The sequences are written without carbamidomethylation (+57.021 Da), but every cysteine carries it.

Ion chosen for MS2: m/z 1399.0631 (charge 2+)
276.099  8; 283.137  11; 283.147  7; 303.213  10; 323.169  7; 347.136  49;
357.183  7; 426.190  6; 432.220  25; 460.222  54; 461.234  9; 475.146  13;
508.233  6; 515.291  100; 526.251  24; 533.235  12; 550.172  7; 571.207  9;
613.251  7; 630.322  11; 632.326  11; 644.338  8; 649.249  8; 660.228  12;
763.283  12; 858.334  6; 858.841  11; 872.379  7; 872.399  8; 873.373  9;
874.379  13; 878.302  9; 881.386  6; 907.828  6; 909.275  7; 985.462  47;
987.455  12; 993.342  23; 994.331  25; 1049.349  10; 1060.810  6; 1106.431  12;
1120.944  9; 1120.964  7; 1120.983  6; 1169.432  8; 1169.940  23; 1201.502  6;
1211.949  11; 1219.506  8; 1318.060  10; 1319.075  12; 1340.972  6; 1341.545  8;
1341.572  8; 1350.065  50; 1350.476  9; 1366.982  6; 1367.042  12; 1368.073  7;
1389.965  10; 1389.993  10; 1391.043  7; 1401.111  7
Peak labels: 303.213 [y2 +KR] | 515.291 [y4 +PD] | 630.322 [y5 +D] | 874.379 [y7 +ED] | 1169.432 [y20 2+] | 276.099 [b2 +M(+15.99)Q] | 347.136 [b3 +A] | 460.222 [b4 +I] | 872.379 [b8] | 985.462 [b9 +I] | 283.137 [b3-CH4SO] | 1350.065 [p-H3PO4 2+] | 1367.042 [p-CH4SO 2+] | 526.251 [internal PEDAI]
Match: M(+15.99)QAIPEDAIPEES(+79.97)GDEDEDDPDKR
Probability correct: 80%
Also possible: -
Precursor neutral mass: 2796.112 Da

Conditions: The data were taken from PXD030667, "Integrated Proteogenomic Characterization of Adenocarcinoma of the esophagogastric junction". Source species: Homo sapiens. Proteogenomic study of adenocarcinoma of the esophagogastric junction (AEG), profiling the proteome and phosphoproteome of tumor tissues and paired normal adjacent tissues from 103 untreated patients. Tumor versus normal differences and proteomic subtypes of tumors were examined. Digested with trypsin. The mass spectrometer used for acquisition was autoflex.